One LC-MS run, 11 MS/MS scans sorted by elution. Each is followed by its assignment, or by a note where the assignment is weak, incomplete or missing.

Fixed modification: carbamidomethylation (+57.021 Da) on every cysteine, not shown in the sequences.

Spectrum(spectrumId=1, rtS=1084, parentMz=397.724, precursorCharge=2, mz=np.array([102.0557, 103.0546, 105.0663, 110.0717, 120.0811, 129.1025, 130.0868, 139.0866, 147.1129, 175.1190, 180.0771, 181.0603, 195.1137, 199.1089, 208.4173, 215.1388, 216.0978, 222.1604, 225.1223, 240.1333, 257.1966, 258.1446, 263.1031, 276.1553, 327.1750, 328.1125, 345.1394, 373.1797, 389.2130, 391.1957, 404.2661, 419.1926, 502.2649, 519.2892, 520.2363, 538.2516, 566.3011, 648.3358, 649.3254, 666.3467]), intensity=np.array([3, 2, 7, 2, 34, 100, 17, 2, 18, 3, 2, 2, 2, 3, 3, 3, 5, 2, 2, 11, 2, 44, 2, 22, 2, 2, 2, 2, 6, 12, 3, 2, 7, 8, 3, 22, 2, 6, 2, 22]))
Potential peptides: {"KESFGVK": 0.30}
Precursor neutral mass: 793.433 Da
Fragment annotation: 147.1129 y(1), 666.3467 y(6), 258.1446 b(2), 648.3358 b(6), 129.1025 y(1)-H2O, 130.0868 y(1)-NH3, 519.2892 y(5)-H2O, 649.3254 y(6)-NH3, 240.1333 b(2)-H2O, 389.2130 p-NH3²⁺, 391.1957 int(SFGV), 102.0557 E immonium, 120.0811 F immonium

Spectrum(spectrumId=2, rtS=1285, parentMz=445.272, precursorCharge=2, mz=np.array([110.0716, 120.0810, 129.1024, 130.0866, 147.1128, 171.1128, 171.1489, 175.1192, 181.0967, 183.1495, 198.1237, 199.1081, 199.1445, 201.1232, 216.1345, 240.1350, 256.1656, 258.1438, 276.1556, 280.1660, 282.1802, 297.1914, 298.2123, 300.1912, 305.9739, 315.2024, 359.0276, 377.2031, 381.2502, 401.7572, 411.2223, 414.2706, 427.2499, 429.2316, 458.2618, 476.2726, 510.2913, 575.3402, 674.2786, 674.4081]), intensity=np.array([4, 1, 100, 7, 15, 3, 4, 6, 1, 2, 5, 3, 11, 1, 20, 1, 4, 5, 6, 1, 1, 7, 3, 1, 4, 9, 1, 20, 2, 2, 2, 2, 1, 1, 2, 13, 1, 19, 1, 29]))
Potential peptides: {"SKVVVTEK": 0.99}
Precursor neutral mass: 888.529 Da; Order not shown by the fragments: none
Fragment annotation: 147.1128 y(1), 276.1556 y(2), 377.2031 y(3), 476.2726 y(4), 575.3402 y(5), 674.4081 y(6), 401.7572 y(7)²⁺, 216.1345 b(2), 315.2024 b(3), 414.2706 b(4), 129.1024 y(1)-H2O, 130.0866 y(1)-NH3, 258.1438 y(2)-H2O, 458.2618 y(4)-H2O, 198.1237 b(2)-H2O, 199.1081 b(2)-NH3, 297.1914 b(3)-H2O, 171.1489 int(VV-CO), 199.1445 int(VV), 201.1232 int(VT), 282.1802 int(VVT-H2O), 298.2123 int(VVV), 300.1912 int(VVT), 429.2316 int(VVTE)

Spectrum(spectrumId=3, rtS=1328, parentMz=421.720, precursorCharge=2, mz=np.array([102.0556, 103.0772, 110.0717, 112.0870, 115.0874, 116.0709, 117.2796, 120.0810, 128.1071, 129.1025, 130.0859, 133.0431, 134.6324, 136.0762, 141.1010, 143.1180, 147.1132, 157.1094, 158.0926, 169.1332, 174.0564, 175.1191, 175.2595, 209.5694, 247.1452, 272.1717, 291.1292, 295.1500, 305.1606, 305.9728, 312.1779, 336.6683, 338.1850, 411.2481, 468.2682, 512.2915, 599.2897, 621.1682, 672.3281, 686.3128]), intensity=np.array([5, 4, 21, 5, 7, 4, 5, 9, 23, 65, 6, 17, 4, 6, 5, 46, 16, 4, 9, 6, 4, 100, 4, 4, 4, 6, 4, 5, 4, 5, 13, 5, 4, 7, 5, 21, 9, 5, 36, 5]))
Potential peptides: {"GLCTVHR": 0.90}
Precursor neutral mass: 841.425 Da; Order not shown by the fragments: G1-L2
Fragment annotation: 175.1191 y(1), 312.1779 y(2), 411.2481 y(3), 512.2915 y(4), 672.3281 y(5), 336.6683 y(5)²⁺, 157.1094 y(1)-H2O, 158.0926 y(1)-NH3, 295.1500 y(2)-NH3, 143.1180 a(2), 338.1850 int(TVH), 110.0717 H immonium, 112.0870 R-NH3 immonium, 133.0431 C(cam) immonium

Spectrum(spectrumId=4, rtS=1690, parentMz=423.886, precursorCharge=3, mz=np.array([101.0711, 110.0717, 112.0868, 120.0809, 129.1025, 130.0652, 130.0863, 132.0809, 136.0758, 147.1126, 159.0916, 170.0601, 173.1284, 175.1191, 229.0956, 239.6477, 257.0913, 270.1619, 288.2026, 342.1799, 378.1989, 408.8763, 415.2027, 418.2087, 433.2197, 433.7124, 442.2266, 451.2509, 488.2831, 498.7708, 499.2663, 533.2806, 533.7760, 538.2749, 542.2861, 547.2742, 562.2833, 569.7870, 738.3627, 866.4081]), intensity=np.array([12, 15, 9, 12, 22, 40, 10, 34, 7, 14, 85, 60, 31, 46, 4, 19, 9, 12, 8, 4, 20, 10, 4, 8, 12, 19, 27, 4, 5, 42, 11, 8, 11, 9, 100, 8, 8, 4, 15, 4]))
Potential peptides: {"WSLQSEAHRR": 0.99}
Precursor neutral mass: 1268.636 Da; Order not shown by the fragments: S5-E6, A7-R9
Fragment annotation: 175.1191 y(1), 270.1619 y(4)²⁺, 378.1989 y(6)²⁺, 442.2266 y(7)²⁺, 498.7708 y(8)²⁺, 542.2861 y(9)²⁺, 451.2509 y(3)-NH3, 738.3627 y(6)-NH3, 433.2197 y(7)-H2O²⁺, 433.7124 y(7)-NH3²⁺, 533.2806 y(9)-H2O²⁺, 533.7760 y(9)-NH3²⁺, 418.2087 p-NH3³⁺, 101.0711 Q immonium, 110.0717 H immonium, 112.0868 R-NH3 immonium, 159.0916 W immonium

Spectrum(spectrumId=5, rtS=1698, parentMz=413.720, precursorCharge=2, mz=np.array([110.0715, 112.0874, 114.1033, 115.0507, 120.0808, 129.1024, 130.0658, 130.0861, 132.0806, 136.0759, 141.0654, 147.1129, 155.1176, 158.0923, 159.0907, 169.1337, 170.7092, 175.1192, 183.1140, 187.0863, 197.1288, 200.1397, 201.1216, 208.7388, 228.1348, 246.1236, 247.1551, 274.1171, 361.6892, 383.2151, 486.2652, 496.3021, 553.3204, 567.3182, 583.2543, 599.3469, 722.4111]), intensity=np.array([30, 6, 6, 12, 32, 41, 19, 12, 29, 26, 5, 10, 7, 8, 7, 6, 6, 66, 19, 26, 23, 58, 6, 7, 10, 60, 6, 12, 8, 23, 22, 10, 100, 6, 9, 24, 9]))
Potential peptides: {"SWGIAHR": 0.65}
Precursor neutral mass: 825.425 Da
Fragment annotation: 175.1192 y(1), 383.2151 y(3), 496.3021 y(4), 553.3204 y(5), 274.1171 b(2), 158.0923 y(1)-NH3, 361.6892 y(6)-NH3²⁺, 246.1236 a(2), 110.0715 H immonium, 112.0874 R-NH3 immonium, 159.0907 W immonium

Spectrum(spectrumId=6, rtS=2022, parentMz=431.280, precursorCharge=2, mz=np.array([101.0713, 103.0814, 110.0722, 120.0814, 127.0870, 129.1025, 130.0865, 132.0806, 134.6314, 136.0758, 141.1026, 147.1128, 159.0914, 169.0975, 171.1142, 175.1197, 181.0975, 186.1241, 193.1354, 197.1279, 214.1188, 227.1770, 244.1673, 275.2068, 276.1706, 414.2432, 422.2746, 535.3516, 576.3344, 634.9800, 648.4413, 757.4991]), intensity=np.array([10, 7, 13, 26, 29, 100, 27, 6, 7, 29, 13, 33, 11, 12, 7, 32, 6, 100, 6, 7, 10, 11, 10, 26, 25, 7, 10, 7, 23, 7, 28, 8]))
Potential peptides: {"NVLLFKK": 0.95}
Precursor neutral mass: 860.545 Da; Order not shown by the fragments: N1-V2
Fragment annotation: 147.1128 y(1), 275.2068 y(2), 422.2746 y(3), 535.3516 y(4), 648.4413 y(5), 214.1188 b(2), 129.1025 y(1)-H2O, 130.0865 y(1)-NH3, 186.1241 a(2), 276.1706 int(FK), 120.0814 F immonium

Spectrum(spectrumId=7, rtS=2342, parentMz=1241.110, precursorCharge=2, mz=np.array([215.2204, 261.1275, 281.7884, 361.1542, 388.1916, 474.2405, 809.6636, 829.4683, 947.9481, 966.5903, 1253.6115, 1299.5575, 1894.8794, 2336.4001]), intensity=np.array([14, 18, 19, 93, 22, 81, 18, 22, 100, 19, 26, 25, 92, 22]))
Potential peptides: {"NVM(ox)LLPVGSADDGAHSQNEKLNR": 0.60}
Precursor neutral mass: 2480.205 Da
Fragment annotation: 1253.6115 y(11), 1894.8794 y(18), 947.9481 y(18)²⁺, 361.1542 b(3), 474.2405 b(4), 261.1275 int(M(ox)L)

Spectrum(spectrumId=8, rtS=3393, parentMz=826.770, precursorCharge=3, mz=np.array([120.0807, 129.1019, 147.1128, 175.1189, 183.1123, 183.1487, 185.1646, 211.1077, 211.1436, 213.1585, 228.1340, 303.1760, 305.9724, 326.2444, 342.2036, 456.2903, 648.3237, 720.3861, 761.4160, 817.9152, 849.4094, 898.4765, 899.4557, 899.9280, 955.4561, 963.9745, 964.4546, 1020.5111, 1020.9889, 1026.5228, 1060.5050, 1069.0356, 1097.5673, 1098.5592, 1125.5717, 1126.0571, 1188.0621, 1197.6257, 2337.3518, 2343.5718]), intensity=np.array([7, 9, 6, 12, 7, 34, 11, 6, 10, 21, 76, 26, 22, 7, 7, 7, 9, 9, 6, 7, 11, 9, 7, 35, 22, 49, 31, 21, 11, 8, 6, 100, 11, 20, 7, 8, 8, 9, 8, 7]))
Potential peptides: unknown
Precursor neutral mass: 2477.288 Da

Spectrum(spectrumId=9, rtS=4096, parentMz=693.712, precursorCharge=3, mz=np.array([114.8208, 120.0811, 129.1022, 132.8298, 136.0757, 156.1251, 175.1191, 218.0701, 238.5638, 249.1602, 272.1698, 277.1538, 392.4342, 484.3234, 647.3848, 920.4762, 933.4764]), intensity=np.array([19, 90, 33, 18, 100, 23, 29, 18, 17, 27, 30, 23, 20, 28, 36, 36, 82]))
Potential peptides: {"SMVFKDVLLLGNDYIVPR": 0.90}
Precursor neutral mass: 2078.114 Da; Order not shown by the fragments: S1-L8, G11-D13, I15-V16
Fragment annotation: 175.1191 y(1), 272.1698 y(2), 484.3234 y(4), 647.3848 y(5), 933.4764 y(8), 920.4762 b(8), 249.1602 int(YI-CO), 277.1538 int(YI), 120.0811 F immonium, 136.0757 Y immonium

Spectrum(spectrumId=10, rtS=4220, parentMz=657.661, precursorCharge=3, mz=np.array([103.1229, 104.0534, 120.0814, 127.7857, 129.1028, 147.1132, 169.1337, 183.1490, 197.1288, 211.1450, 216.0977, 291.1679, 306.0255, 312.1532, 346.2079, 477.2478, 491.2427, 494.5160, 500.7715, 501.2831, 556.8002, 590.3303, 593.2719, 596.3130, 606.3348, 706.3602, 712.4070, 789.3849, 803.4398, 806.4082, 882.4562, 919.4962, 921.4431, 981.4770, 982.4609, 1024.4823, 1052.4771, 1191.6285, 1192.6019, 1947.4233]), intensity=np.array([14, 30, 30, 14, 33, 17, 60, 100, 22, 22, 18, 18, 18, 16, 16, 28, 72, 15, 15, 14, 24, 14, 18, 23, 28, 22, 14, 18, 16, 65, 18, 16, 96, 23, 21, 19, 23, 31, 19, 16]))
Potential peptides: {"FRSDSITNMLDTLMQAK": 0.99}
Precursor neutral mass: 1969.961 Da; Order not shown by the fragments: F1-S5, T7-N8, D11-T12, Q15-A16
Fragment annotation: 147.1132 y(1), 346.2079 y(3), 477.2478 y(4), 590.3303 y(5), 806.4082 y(7), 919.4962 y(8), 593.2719 b(5), 706.3602 b(6), 921.4431 b(8), 1052.4771 b(9), 129.1028 y(1)-H2O, 789.3849 b(7)-H2O, 1024.4823 a(9), 104.0534 M immonium, 120.0814 F immonium

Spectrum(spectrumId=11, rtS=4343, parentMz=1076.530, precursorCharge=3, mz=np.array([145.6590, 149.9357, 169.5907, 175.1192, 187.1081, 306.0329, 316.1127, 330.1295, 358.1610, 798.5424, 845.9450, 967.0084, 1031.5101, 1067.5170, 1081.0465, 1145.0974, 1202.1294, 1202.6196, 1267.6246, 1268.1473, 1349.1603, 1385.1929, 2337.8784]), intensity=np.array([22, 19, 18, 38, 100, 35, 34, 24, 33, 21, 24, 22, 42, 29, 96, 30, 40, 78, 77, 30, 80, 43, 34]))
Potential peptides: unknown
Precursor neutral mass: 3226.568 Da

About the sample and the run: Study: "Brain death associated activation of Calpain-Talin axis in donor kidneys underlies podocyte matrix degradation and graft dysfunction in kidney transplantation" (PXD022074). The sample under study is from Homo sapiens. Recorded for this sample: run type: fraction series; material: kidney cortex biopsy, pooled; fraction: gel slice 13. Digestion enzyme: trypsin. MS used: Q Exactive HF.